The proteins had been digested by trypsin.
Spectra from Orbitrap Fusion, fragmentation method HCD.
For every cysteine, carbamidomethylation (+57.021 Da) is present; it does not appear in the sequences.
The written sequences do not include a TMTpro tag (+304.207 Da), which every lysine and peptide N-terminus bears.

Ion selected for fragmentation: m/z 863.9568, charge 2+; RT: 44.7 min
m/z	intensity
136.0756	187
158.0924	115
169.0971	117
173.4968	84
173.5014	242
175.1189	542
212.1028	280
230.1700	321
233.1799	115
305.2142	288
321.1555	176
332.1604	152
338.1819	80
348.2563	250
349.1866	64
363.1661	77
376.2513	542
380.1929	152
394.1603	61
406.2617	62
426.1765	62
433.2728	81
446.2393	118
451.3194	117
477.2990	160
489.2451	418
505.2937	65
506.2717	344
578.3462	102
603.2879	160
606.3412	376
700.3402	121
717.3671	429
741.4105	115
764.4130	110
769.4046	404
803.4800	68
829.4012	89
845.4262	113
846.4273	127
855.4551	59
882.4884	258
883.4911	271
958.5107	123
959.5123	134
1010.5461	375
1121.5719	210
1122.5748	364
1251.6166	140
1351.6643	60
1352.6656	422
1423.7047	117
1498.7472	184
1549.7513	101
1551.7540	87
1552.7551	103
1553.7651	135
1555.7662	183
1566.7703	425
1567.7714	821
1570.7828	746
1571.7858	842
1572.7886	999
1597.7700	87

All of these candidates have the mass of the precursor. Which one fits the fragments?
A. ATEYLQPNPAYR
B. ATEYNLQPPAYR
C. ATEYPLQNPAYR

A, i.e. ATEYLQPNPAYR. Matches among the b and y ions: 14 for A, 10 for B and 10 for C.

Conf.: 0.99
Annotation: y(1) at 175.1189 | y(2) at 338.1819 | y(4) at 506.2717 | y(6) at 717.3671 | y(7) at 845.4262 | y(8) at 958.5107 | y(9) at 1121.5719 | y(11) at 1351.6643 | b(1) at 376.2513 | b(2) at 477.2990 | b(3) at 606.3412 | b(4) at 769.4046 | b(5) at 882.4884 | b(6) at 1010.5461 | y(1)-NH3 at 158.0924 | y(2)-NH3 at 321.1555 | y(4)-NH3 at 489.2451 | y(5)-NH3 at 603.2879 | y(6)-NH3 at 700.3402 | a(1) at 348.2563 | a(3) at 578.3462 | a(4) at 741.4105 | internal PAY at 332.1604 | internal PNPA at 380.1929 | internal TEY at 394.1603 | imm Y at 136.0756 | intact tag at 305.2142 | b(5) 13C at 883.4911 | y(8) 13C at 959.5123